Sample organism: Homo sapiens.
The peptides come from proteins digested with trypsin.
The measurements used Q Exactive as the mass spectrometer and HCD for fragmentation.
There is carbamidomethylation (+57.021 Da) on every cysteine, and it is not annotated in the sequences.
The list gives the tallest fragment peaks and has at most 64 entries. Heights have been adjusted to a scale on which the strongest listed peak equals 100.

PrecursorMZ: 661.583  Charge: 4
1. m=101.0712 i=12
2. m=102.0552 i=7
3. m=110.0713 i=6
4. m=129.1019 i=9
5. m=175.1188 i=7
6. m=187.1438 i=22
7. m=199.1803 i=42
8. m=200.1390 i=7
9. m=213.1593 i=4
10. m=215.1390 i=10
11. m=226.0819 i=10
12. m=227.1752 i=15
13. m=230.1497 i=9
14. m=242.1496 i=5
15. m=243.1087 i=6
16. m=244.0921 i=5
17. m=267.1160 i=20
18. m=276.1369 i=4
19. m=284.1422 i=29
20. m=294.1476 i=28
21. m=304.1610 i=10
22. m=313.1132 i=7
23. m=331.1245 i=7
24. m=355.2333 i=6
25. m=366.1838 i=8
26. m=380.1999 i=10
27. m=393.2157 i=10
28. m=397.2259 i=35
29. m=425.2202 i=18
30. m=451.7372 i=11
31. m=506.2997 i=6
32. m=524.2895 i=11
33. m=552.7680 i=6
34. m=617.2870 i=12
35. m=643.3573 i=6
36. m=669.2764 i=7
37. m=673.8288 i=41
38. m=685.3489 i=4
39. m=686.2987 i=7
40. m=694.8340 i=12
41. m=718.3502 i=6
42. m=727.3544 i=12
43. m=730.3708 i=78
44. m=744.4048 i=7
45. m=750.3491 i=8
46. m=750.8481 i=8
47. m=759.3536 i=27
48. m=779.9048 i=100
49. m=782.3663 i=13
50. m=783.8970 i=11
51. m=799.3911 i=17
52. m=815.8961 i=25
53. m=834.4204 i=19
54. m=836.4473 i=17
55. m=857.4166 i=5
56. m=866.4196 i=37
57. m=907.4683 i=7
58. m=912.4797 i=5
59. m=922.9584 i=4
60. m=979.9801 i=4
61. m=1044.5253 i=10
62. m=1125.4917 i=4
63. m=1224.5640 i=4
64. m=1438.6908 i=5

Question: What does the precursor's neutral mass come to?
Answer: The expression (m/z − 1.00728) × 4 evaluates to 2642.303 Da.

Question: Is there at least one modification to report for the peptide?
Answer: Yes, the peptide has oxidation on M21.

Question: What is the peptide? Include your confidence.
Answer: LLQNSENITIENTEHYTHLVM[+15.9949]K
ID confidence: confident
Alternative assignments: -

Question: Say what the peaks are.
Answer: 101.0712 is imm(Q), 102.0552 is imm(E), 110.0713 is imm(H), 129.1019 is y1-H2O, 199.1803 is a2, 227.1752 is b2, 230.1497 is y2-CH4SO, 276.1369 is y2-H2O, 294.1476 is y2, 313.1132 is internal-NSE-H2O, 331.1245 is internal-NSE, 355.2333 is b3, 393.2157 is y3, 506.2997 is y4, 643.3573 is y5, 685.3489 is b6, 694.8340 is y11²⁺, 727.3544 is y12-CH4SO²⁺, 744.4048 is y6, 750.3491 is y12-H2O²⁺, 750.8481 is y12-NH3²⁺, 759.3536 is y12²⁺, 782.3663 is b7-NH3, 783.8970 is y13-CH4SO²⁺, 799.3911 is b7, 815.8961 is y13²⁺, 834.4204 is y14-CH4SO²⁺, 857.4166 is y14-H2O²⁺, 866.4196 is y14²⁺, 907.4683 is y7, 912.4797 is b8, 922.9584 is y15²⁺, 979.9801 is y16²⁺, 1044.5253 is y8

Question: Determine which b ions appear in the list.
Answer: b2, b3, b6, b7 and b8.

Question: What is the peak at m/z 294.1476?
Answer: The ion observed at m/z 294.1476 is y2. It represents the last 2 residues (MK), charge 1+.

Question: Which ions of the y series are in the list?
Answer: y2, y3, y4, y5, y6, y7, y8, y11, y12, y13, y14, y15 and y16.